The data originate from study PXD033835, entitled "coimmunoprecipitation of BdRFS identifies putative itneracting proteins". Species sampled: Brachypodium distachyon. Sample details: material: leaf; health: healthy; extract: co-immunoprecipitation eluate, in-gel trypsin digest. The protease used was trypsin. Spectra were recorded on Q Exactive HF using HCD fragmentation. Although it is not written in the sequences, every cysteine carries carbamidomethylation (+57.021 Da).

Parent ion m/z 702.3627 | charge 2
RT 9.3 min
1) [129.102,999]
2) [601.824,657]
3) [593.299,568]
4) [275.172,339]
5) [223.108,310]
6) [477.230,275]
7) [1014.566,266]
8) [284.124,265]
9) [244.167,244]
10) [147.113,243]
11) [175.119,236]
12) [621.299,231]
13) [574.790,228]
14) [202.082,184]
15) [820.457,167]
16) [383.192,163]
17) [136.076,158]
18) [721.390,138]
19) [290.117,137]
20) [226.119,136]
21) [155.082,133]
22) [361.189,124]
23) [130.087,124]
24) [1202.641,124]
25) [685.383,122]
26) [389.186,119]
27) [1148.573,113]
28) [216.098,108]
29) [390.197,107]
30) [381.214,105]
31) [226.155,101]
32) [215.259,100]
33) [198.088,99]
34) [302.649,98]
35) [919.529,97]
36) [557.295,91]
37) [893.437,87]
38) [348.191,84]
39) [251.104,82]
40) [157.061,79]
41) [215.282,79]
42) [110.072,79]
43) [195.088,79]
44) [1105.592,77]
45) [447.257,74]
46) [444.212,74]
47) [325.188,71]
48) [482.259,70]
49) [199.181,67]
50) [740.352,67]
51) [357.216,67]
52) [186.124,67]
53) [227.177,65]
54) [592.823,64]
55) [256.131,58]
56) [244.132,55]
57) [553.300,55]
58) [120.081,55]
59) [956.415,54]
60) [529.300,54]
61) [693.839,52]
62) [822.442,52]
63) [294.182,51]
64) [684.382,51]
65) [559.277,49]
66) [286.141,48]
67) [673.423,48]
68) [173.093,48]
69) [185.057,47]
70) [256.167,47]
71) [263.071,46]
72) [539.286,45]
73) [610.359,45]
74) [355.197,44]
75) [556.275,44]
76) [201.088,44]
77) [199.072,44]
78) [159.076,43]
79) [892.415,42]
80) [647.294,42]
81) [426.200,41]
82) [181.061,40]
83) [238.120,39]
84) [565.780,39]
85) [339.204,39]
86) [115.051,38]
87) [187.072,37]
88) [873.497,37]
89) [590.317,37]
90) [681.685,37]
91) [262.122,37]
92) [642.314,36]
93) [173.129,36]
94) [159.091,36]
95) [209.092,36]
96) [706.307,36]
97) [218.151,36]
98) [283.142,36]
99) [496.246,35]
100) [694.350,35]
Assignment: SNPGEVVKPDSFK
P(correct): 0.99
Modified residues: none | Elemental formula: C62H98N16O21 | Calculated monoisotopic mass: 1402.7092 Da | Mass error: +1.1 ppm | Cleavages seen: 10 of 12 | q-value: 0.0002 | Protein: Uncharacterized protein (LOC100822367, I1GMH2) | Measured neutral mass: 1402.711 Da
Peak identities: 147.113: y1 | 294.182: y2 | 381.214: y3 | 496.246: y4 | 593.299: y5 | 721.390: y6 | 820.457: y7 | 919.529: y8 | 1105.592: y10 | 553.300: y10++ | 1202.641: y11 | 601.824: y11++ | 202.082: b2 | 129.102: y1-H2O | 130.087: y1-NH3 | 592.823: y11-H2O++ | 185.057: b2-NH3 | 284.124: PGE internal | 286.141: GEV internal | 383.192: PGEV internal | 482.259: PGEVV internal | 610.359: PGEVVK internal | 120.081: immonium F